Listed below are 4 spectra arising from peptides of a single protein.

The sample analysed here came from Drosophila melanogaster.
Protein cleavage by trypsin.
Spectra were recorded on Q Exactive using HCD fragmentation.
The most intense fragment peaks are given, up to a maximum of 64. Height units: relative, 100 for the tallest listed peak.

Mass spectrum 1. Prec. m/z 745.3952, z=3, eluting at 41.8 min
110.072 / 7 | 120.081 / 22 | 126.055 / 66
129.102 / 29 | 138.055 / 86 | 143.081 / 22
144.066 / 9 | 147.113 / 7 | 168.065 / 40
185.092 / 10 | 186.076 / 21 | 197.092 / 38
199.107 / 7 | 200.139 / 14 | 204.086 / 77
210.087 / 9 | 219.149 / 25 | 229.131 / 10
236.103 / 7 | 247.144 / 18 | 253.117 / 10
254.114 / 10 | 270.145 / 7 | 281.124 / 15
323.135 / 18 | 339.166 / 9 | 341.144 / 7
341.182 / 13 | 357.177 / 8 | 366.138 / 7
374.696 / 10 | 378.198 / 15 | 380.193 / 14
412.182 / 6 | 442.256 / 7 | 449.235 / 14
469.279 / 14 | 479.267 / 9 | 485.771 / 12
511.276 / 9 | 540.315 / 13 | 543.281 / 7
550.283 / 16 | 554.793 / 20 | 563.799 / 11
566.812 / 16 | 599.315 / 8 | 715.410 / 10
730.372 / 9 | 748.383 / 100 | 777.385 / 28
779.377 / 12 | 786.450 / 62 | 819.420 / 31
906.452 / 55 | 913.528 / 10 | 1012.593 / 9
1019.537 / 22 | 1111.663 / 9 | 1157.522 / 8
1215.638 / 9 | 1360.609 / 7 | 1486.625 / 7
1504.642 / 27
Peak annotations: y1 +K 147.11 | y4 +GSS 378.20 | y5 +A 449.24 | y6 +T 550.28 | y8 +PT 748.38 | y8++ 374.70 | y9 +A 819.42 | y10 +S 906.45 | y11 +L 1019.54 | b2 +FV 247.14 | b7 715.41 | b8 +A 786.45 | b9++ +P 442.26 | b10++ +S 485.77 | b13 +SSA 1215.64 | y1-H2O 129.10 | y8-H2O 730.37 | b2-H2O 229.13 | b12-H2O++ 563.80 | b13-H2O++ 599.32 | a2 219.15 | int. PTA 270.15 | int. PTAA 341.18 | int. SAPT 357.18 | int. PSSSAL 543.28 | F immonium 120.08
Match: FVAKPTAAPSSSALSAPTTAGSSK [firm]

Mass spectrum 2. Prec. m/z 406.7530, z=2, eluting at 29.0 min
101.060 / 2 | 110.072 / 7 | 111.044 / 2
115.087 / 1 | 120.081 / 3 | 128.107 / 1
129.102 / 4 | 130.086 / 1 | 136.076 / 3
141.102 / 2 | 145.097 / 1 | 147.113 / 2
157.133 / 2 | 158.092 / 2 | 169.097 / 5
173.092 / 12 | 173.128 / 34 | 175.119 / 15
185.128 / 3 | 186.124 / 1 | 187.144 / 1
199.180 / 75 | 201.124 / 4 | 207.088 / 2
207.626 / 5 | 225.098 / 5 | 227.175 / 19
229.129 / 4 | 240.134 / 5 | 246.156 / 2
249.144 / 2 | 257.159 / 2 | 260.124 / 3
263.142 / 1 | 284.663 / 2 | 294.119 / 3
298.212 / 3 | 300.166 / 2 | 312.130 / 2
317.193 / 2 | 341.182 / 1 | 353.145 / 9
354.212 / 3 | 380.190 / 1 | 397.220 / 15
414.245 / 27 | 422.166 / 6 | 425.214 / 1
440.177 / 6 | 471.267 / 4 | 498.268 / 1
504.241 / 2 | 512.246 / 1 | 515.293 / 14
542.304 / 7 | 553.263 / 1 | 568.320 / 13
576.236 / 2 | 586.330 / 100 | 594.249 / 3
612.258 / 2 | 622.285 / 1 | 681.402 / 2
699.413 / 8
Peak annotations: y1 +R 175.12 | y2 +A 246.16 | y3 +A 317.19 | y4 +P 414.25 | y4++ 207.63 | y5 +T 515.29 | y6 +A 586.33 | y7 +I 699.41 | b2 +LI 227.18 | b3 +A 298.21 | y1-NH3 158.09 | y2-NH3 229.13 | y3-NH3 300.17 | y4-NH3 397.22 | y5-NH3 498.27 | y5-H2O++ 249.14 | y6-H2O 568.32 | y6-H2O++ 284.66 | y7-H2O 681.40 | a2 199.18 | int. PA-CO 141.10 | int. AT-CO 145.10 | int. IA-CO 157.13 | int. PA 169.10 | int. AT 173.09 | int. IA 185.13 | int. PAA 240.13 | int. ATPA 341.18
Match: LIATPAAR [firm]

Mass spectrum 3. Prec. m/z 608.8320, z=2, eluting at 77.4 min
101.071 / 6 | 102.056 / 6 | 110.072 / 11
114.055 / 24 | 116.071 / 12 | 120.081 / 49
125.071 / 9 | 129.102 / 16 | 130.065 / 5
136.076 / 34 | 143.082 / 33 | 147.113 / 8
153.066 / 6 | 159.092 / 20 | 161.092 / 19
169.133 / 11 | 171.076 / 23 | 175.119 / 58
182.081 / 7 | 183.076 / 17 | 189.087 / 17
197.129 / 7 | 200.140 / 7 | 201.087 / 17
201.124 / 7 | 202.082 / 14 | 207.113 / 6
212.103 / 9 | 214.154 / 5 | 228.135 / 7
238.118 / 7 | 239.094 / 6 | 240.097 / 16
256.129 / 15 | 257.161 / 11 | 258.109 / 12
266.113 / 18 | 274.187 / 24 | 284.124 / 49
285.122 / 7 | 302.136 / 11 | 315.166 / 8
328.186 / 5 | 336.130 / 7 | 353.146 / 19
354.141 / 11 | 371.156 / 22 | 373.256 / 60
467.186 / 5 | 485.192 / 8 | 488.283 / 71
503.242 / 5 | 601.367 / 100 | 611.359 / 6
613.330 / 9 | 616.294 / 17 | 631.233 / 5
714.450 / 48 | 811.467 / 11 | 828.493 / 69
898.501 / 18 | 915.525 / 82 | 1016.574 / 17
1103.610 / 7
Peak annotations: y1 +R 175.12 | y2 +V 274.19 | y3 +V 373.26 | y4 +D 488.28 | y5 +L 601.37 | y6 +L 714.45 | y7 +N 828.49 | y8 +S 915.53 | y9 +T 1016.57 | y10 +S 1103.61 | b1 +(+42.01)-A 114.06 | b2 +S 201.09 | b3 +T 302.14 | b6 +SNL 616.29 | y2-NH3 257.16 | y7-NH3 811.47 | y8-NH3 898.50 | b2-H2O 183.08 | b3-H2O 284.12 | b4-H2O 371.16 | int. ST-CO 161.09 | int. ST-H2O 171.08 | int. ST 189.09 | int. NL-CO 200.14 | int. SN 202.08 | int. NL 228.14 | int. SNL 315.17 | int. LDV 328.19
Match: (+42.01)-ASTSNLLDVVR [firm]

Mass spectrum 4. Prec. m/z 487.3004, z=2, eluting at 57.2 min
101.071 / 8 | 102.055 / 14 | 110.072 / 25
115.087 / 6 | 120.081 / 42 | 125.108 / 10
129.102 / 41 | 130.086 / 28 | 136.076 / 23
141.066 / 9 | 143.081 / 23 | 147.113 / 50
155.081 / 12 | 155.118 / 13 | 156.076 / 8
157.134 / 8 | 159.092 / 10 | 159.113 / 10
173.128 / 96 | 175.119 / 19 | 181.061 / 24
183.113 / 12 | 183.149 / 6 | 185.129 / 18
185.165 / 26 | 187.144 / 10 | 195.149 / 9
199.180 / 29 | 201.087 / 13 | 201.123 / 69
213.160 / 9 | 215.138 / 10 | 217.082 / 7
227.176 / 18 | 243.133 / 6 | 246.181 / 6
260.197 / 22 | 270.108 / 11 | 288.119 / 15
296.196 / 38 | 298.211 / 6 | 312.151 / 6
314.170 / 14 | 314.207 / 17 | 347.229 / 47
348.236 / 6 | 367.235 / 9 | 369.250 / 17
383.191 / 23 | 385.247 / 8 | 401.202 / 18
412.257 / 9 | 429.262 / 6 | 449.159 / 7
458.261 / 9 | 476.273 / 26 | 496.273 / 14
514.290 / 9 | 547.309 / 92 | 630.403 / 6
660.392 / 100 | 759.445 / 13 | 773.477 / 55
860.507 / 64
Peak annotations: y1 +K 147.11 | y2 +I 260.20 | y3 +S 347.23 | y4 +E 476.27 | y5 +A 547.31 | y6 +L 660.39 | y7 +I 773.48 | y8 +S 860.51 | b2 +LS 201.12 | b3 +I 314.21 | y1-H2O 129.10 | y1-NH3 130.09 | y4-H2O 458.26 | b2-H2O 183.11 | b3-H2O 296.20 | a2 173.13 | int. LA-CO 157.13 | int. LA 185.13 | int. IL-CO 199.18 | int. AE 201.09 | int. ES 217.08 | int. IL 227.18 | int. AES-H2O 270.11 | int. AES 288.12 | int. ILA 298.21 | int. LAE 314.17 | int. SILA 385.25 | int. LAES 401.20 | E immonium 102.06
Match: LSILAESIK [firm]

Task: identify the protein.
Transcription elongation factor B polypeptide 3 (EloA, Q9VCP0).

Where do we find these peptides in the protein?
ASTSNLLDVVR (2-12), FVAKPTAAPSSSALSAPTTAGSSK (314-337), LSILAESIK (530-538), LIATPAAR (579-586).

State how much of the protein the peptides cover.
Sequence coverage is 8% (52 of 643 residues).